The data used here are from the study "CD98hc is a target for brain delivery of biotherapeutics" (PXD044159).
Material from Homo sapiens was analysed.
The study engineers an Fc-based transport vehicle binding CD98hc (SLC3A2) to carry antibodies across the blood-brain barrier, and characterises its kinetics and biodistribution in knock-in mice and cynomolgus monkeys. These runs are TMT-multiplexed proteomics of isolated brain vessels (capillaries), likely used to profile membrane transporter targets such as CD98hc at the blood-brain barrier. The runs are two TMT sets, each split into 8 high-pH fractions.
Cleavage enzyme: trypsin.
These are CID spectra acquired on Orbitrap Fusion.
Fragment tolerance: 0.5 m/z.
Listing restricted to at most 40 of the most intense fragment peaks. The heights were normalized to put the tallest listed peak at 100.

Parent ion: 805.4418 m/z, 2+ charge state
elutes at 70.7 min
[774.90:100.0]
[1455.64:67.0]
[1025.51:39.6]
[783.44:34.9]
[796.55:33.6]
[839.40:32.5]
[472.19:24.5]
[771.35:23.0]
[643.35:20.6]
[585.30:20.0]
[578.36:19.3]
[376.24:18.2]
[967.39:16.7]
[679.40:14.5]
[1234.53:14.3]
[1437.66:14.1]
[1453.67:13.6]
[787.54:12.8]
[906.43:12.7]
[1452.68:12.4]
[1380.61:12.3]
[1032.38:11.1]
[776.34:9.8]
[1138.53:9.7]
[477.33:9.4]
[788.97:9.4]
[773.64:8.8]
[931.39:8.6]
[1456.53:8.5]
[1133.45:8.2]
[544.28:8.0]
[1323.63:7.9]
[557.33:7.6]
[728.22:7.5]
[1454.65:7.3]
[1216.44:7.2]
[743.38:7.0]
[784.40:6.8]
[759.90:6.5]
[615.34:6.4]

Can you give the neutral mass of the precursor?
1608.869 Da, which is the difference m/z − 1.00728 multiplied by 2.

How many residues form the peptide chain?
10 amino acid residues.

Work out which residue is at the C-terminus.
K = lysine.

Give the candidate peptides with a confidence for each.
  [TMT6plex]-GGQLWC[Carbamidomethyl]TTTK[TMT6plex] (secure)

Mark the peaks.
376.24 -> y1, 472.19 -> b3, 477.33 -> y2, 557.33 -> a4, 578.36 -> y3, 585.30 -> b4, 679.40 -> y4, 743.38 -> a5, 771.35 -> b5, 796.55 -> precursor-H2O^2, 839.40 -> y5, 931.39 -> b6, 1025.51 -> y6, 1032.38 -> b7, 1133.45 -> b8, 1138.53 -> y7, 1216.44 -> b9-H2O, 1234.53 -> b9, 1323.63 -> y9

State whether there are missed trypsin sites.
Missed sites: 0.

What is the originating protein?
Zinc finger protein ZFPM2 (ZFPM2, Q8WW38), residues 178 to 187.